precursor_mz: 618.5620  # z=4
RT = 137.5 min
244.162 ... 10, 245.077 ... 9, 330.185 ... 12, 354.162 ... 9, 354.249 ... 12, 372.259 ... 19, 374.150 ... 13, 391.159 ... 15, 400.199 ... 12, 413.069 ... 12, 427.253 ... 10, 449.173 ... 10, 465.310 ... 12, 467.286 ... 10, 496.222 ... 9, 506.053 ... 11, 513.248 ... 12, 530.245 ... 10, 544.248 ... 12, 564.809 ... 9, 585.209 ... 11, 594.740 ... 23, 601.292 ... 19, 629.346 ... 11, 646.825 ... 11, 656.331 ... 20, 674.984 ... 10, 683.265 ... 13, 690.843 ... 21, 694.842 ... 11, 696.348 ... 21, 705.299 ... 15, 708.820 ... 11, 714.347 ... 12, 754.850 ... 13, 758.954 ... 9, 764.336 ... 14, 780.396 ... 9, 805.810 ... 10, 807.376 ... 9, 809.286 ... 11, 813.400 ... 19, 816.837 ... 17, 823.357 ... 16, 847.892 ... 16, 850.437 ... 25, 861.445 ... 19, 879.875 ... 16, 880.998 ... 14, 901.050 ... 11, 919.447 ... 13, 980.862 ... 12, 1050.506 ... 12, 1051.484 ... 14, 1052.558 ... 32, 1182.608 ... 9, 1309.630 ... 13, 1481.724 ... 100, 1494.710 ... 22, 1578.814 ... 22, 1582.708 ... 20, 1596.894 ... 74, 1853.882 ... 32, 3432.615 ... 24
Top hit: ETAIELGYLTAEQFDEW(+3.99)VKPK [35%] / something else [65%]
Annotated peaks: 244.16: y2, 354.25: y3-H2O, 372.26: y3, 391.16: internal QFD, 427.25: internal AIEL, 690.84: y11++, 696.35: b7-H2O, 1052.56: y8, 1309.63: y10, 1481.72: y12

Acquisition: The biological material was derived from Homo sapiens. Proteolytic enzyme: trypsin. MS used: timsTOF Pro 2.